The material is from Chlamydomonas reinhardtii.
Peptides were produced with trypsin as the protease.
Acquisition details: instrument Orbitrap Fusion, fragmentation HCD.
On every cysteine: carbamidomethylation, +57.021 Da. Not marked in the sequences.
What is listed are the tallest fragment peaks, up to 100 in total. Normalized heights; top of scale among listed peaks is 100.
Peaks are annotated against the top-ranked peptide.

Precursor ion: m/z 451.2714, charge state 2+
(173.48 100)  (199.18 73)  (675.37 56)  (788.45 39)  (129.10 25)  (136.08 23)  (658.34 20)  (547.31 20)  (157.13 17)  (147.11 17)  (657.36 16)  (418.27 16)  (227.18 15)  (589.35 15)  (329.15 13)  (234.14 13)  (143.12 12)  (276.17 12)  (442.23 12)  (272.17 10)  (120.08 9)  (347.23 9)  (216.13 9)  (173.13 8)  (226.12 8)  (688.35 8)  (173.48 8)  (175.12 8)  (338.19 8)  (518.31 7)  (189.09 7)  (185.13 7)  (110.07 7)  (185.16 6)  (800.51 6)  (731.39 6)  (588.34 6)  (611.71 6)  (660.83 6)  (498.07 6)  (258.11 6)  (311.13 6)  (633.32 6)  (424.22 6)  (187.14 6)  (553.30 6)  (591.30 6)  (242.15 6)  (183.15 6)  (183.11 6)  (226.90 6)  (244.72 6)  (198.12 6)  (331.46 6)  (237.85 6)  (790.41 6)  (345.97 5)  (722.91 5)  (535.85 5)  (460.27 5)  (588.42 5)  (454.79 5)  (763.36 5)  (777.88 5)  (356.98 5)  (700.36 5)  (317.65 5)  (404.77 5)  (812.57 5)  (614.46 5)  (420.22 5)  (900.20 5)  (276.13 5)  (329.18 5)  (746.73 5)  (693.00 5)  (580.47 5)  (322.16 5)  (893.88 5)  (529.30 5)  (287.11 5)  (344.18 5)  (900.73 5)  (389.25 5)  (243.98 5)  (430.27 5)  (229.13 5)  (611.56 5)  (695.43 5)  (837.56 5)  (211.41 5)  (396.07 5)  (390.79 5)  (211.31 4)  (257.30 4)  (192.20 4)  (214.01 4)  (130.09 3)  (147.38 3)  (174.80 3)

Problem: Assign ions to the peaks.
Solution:
  147.11 y1
  234.14 y2
  347.23 y3
  418.27 y4
  547.31 y5
  675.37 y6
  338.19 y6^2
  788.45 y7
  227.18 b2
  129.10 y1-H2O
  130.09 y1-NH3
  216.13 y2-H2O
  529.30 y5-H2O
  657.36 y6-H2O
  658.34 y6-NH3
  329.18 y6-H2O^2
  199.18 a2
  311.13 internal-QEA-H2O
  329.15 internal-QEA
  442.23 internal-LQEA

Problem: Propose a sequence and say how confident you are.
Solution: ILQEALSK (almost certain)

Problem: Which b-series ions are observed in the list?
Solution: b2.

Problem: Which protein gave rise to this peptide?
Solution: Cilia- and flagella-associated protein 53 (CFAP53, A8IRJ7), residues 288 to 295.

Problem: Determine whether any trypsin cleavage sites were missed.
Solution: None.